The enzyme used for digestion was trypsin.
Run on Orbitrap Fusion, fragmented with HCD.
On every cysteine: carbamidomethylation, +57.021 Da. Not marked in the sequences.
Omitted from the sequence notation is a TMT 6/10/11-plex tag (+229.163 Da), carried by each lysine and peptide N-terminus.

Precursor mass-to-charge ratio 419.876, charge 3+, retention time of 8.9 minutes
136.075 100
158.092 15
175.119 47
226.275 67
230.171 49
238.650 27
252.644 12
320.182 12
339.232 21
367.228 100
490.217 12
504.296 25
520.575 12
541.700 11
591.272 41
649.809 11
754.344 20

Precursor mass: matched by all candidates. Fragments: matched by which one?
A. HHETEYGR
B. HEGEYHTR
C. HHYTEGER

C
The counts of b and y ions that match are 5 for A, 2 for B and 7 for C.

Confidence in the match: 0.99
Fragment assignments: {"y(1)": 175.119, "y(4)": 490.217, "y(5)": 591.272, "y(6)": 754.344, "b(1)": 367.228, "b(2)": 504.296, "b(2) 2+": 252.644, "y(1)-NH3": 158.092, "a(1)": 339.232, "imm(Y)": 136.075, "cleaved tag": 230.171}